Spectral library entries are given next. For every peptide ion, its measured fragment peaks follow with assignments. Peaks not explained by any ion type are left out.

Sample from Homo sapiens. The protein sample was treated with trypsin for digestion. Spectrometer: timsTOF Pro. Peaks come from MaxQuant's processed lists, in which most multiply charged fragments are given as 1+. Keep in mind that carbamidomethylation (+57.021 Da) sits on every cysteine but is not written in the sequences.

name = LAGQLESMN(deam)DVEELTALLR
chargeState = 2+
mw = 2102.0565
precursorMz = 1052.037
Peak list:
moz 370.204 intensity 0.264 assignment b4
moz 455.296 intensity 0.079 assignment y4-NH3
moz 472.324 intensity 0.126 assignment y4
moz 483.292 intensity 0.133 assignment b5
moz 571.316 intensity 0.118 assignment y10-NH3++
moz 573.378 intensity 0.110 assignment y5
moz 612.342 intensity 0.167 assignment b6
moz 681.359 intensity 0.081 assignment b7-H2O
moz 682.349 intensity 0.071 assignment b7-NH3
moz 686.456 intensity 0.080 assignment y6
moz 815.499 intensity 0.078 assignment y7
moz 830.408 intensity 0.144 assignment b8
moz 944.543 intensity 0.139 assignment y8
moz 1043.624 intensity 0.103 assignment y9
moz 1273.667 intensity 0.169 assignment y11
moz 1404.715 intensity 0.126 assignment y12
moz 1918.950 intensity 0.118 assignment y17
moz 2103.072 intensity 1.000 assignment precursor
Est. probability: 0.95